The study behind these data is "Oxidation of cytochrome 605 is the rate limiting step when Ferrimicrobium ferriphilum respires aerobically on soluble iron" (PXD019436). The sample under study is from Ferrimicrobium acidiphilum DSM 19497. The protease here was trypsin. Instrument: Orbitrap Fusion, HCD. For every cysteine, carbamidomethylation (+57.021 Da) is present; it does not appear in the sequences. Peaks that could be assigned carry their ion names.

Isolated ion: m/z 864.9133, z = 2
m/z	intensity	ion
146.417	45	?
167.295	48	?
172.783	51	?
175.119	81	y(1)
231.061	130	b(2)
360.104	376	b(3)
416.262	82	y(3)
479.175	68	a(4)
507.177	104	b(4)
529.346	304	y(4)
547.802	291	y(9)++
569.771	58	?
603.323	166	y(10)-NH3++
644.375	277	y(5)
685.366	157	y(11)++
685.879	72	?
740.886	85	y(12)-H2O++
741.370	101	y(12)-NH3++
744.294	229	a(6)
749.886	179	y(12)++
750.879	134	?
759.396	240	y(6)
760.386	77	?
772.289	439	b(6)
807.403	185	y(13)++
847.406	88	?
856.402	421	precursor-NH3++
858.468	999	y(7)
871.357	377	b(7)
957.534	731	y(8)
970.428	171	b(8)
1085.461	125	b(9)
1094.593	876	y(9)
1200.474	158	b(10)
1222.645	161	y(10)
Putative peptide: DDEFQHVVDDIQLR, probability 99%
Formula: C74H113N21O27 | Monoisotopic mass: 1727.8115 Da | Precursor error: +0.3 ppm | Bond coverage: 12 of 13 | From protein: HTH-type transcriptional regulator EthR (ethR, A0A0D8FSX9) | Species: Ferrimicrobium acidiphilum | Precursor neutral mass: 1727.812 Da | Stretches of unproven order: Q12-L13